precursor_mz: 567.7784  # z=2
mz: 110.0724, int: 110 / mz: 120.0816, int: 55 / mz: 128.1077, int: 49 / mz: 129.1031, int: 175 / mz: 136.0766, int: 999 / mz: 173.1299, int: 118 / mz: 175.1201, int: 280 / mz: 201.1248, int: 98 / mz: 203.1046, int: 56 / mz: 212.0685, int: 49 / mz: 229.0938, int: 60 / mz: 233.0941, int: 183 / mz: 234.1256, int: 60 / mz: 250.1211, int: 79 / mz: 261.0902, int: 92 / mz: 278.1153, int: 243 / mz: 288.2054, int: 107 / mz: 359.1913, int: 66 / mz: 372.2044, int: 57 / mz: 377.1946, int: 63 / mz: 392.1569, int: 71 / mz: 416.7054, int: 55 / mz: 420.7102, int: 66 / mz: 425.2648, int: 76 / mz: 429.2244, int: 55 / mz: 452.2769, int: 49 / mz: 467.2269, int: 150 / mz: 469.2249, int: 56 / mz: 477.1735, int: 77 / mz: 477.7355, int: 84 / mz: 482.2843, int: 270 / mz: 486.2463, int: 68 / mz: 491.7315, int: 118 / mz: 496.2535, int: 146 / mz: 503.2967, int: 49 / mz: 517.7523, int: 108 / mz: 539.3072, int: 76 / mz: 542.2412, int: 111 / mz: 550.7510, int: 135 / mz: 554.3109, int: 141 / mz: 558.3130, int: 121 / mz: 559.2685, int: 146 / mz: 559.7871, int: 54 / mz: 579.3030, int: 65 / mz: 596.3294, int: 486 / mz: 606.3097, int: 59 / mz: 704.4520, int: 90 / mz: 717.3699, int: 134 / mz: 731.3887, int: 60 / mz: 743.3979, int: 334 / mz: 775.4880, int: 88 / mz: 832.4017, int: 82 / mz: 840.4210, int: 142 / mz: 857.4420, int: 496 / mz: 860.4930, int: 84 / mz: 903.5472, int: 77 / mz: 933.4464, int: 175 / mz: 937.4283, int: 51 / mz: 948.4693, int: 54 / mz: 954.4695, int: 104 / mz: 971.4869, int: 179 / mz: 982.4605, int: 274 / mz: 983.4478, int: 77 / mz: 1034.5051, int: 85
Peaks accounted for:
ion	m/z
y1	175.1201
y2	288.2054
y3	425.2648
y4	482.2843
y5	596.3294
y6	743.3979
y6++	372.2044
y7	857.4420
y7++	429.2244
y8	971.4869
y8++	486.2463
b2	278.1153
b3	392.1569
y5-NH3	579.3030
y7-NH3	840.4210
y7-NH3++	420.7102
y8-NH3++	477.7355
b2-NH3	261.0902
a2	250.1211
parent-NH3++	559.2685
int. NN	229.0938
Imm-H	110.0724
Imm-F	120.0816
Imm-Y	136.0766
Match: YNNFNGHLR (99%)
Mods: none
Monoisotopic mass: 1133.5366 Da
Error: +4.9 ppm
Backbone bonds with an ion: 8 of 8
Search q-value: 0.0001
Protein: Fe-S oxidoreductase (DEACI_1333, A0A8S0X4B5)
Position in protein: 8-16
Taxon: Acididesulfobacillus acetoxydans
Observed mass: 1133.542 Da
Order taken from the database: none

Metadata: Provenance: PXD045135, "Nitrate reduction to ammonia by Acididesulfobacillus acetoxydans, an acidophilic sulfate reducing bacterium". Biological source: Acididesulfobacillus acetoxydans. Sample conditions: strain: DSM 29876; material: cells; medium: anoxic basal medium with glycerol and yeast extract; time: mid-exponential phase; treatment: sulfate as electron acceptor (20 mM sulfate). The enzyme used for digestion was trypsin. Acquisition details: instrument Orbitrap Exploris 480, fragmentation HCD.